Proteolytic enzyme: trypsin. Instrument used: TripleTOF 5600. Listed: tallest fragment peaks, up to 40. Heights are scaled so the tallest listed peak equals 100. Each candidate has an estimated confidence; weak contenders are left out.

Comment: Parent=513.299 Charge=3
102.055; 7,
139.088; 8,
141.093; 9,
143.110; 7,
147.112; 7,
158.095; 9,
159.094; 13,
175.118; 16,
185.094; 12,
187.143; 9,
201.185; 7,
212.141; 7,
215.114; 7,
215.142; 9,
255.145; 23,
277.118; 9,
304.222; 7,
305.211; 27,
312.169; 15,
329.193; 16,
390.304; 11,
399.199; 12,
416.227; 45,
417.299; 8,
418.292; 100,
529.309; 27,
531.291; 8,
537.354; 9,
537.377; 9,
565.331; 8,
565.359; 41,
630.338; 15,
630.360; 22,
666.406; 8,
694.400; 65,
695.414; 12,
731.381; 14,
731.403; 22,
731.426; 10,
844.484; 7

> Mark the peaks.
102.055 (Imm-E), 158.095 (y1-NH3), 175.118 (y1), 255.145 (y2-NH3), 277.118 (internal-FE), 305.211 (cleaved tag), 312.169 (y3-NH3), 329.193 (y3), 390.304 (a1), 399.199 (y4-NH3), 416.227 (y4), 418.292 (b1), 529.309 (y5), 537.377 (a2), 565.359 (b2), 630.360 (y6), 666.406 (a3), 694.400 (b3), 731.403 (y7), 844.484 (y8)

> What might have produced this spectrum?
[+304.2054]-LFELTTLSGPR
Chance of being right: 0.99

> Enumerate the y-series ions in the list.
y1, y3, y4, y5, y6, y7 and y8.

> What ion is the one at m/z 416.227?
The ion observed at m/z 416.227 is y4. It represents the last 4 residues (SGPR), charge 1+.

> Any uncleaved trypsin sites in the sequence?
No missed sites.

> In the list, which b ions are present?
b1, b2 and b3.